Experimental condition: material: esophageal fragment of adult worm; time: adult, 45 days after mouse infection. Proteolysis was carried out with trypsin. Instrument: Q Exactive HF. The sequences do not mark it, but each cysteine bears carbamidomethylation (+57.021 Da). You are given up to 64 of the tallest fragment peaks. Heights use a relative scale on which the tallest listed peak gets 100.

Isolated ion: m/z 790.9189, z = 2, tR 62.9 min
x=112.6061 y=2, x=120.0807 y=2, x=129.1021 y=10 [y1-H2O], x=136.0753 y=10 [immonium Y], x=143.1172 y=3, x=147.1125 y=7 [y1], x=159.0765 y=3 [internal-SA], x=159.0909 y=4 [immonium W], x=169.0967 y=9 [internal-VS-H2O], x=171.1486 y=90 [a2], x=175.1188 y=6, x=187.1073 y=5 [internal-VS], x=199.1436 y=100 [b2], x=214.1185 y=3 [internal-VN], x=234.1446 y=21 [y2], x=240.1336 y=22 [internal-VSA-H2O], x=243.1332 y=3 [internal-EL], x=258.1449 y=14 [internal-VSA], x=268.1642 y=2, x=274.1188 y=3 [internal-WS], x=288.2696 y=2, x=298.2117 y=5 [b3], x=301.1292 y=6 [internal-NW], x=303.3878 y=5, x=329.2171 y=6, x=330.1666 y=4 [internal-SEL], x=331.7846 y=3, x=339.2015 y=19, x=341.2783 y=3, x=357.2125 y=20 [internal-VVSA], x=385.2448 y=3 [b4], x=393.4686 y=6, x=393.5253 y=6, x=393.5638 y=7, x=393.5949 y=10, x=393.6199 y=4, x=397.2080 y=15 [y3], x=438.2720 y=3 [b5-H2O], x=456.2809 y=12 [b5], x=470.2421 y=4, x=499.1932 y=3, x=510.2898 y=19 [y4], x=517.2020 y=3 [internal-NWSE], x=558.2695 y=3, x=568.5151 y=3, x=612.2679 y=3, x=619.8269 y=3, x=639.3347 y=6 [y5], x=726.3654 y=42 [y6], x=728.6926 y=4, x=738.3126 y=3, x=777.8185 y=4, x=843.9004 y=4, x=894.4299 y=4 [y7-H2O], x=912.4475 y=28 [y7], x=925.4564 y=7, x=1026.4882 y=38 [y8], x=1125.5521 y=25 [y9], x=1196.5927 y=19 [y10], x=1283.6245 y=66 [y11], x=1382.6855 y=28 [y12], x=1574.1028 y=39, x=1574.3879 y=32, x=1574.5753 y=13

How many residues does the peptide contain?
Residue count: 14.

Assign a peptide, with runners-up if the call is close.
VVVSAVNWSELYSK
Confidence: 0.99
Close rivals: none found

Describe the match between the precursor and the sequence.
The theoretical value, m/z 790.9196, yields a relative error of -0.9 ppm.

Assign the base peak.
m/z: 199.1436 | Ion: b2 | Description: the first 2 residues (VV), charge 1+